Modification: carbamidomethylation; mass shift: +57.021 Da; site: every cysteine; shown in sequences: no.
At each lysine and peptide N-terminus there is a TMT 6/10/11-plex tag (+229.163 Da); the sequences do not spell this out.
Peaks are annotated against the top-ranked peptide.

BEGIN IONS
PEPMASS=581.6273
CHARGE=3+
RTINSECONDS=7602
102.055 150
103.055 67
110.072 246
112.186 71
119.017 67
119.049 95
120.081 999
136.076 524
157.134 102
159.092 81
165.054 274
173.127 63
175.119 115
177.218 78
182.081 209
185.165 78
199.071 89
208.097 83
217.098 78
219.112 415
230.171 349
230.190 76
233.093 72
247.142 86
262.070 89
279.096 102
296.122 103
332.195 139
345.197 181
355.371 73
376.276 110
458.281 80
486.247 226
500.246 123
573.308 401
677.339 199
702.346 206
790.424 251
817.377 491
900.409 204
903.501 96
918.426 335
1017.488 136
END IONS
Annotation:
ion	m/z
y1 +Y	182.081
y2 +N	296.122
b1 +D	345.197
b2 +L	458.281
b3 +D	573.308
b4 +E	702.346
b5 +D	817.377
b6 +T	918.426
b7 +V	1017.488
y2-NH3	279.096
b6-H2O	900.409
internal FA	219.112
internal VF	247.142
internal FAL	332.195
immonium E	102.055
immonium F	120.081
immonium Y	136.076
whole tag	230.171
Proposed sequence: DLDEDTVFALVNY [high]
Elemental formula: C76[13C]4H120N15[15N]O27
Intensity explained: 64%
Cleavages seen: 9 of 12
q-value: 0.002
Observed mass: 1741.860 Da

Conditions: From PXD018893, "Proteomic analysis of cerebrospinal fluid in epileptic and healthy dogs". The biological source of the sample is Canis lupus familiaris. The peptides come from proteins digested with trypsin. Instrument used: Q Exactive Plus.